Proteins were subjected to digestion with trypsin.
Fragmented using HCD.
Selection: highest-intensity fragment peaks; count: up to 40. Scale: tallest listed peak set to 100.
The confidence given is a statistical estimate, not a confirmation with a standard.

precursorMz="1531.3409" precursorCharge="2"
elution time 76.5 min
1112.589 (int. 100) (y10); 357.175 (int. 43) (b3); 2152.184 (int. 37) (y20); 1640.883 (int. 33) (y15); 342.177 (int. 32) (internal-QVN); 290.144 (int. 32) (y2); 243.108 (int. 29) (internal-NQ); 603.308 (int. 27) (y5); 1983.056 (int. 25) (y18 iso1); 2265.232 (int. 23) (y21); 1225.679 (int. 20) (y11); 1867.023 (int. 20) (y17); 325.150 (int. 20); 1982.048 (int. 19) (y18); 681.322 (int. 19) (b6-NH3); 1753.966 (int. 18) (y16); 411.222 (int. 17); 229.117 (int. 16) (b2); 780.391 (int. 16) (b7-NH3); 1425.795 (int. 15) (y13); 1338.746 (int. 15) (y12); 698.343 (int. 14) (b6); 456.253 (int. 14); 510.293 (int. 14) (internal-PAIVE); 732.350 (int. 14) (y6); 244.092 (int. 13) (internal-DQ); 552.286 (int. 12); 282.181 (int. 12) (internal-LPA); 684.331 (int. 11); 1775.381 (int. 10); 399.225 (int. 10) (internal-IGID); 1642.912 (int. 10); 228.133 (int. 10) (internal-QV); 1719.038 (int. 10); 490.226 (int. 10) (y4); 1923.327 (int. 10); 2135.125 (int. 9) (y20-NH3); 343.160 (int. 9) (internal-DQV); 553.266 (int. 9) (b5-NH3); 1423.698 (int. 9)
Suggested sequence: LDQVNQVIGIDLLSQSLLPAIVELAEDR
Match confidence: near certain
Next best: none
Mods: none | Precursor mass error: -1.1 ppm | Matched intensity: 84% | Bond coverage: 17 of 27